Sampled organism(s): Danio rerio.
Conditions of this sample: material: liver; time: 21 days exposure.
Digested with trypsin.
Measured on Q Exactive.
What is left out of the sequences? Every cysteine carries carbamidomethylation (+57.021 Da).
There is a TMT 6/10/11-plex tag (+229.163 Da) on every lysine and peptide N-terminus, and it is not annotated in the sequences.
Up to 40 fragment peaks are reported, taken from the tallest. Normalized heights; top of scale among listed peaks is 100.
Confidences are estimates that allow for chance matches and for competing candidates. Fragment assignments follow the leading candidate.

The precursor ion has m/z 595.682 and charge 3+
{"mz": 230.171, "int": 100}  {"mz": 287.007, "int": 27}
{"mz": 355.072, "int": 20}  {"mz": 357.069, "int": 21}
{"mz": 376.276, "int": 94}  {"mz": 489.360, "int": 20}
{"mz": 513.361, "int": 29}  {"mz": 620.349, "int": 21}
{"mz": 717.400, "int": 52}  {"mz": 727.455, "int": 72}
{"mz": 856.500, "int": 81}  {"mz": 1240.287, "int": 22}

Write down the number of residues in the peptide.
12 residues.

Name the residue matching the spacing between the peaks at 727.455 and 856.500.
The observed gap, 129.045, agrees with the residue mass of glutamate (E), 129.043.

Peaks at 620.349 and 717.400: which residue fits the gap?
The residue matching the gap of 97.051 is proline (P), residue mass 97.053.

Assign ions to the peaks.
376.276 (y1) | 620.349 (y3) | 717.400 (y4) | 513.361 (b3) | 727.455 (b5) | 856.500 (b6) | 230.171 (tag ion)

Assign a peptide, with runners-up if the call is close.
1) IGLVDELVPEDK [almost certain, 99%]

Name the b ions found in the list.
b3, b5 and b6.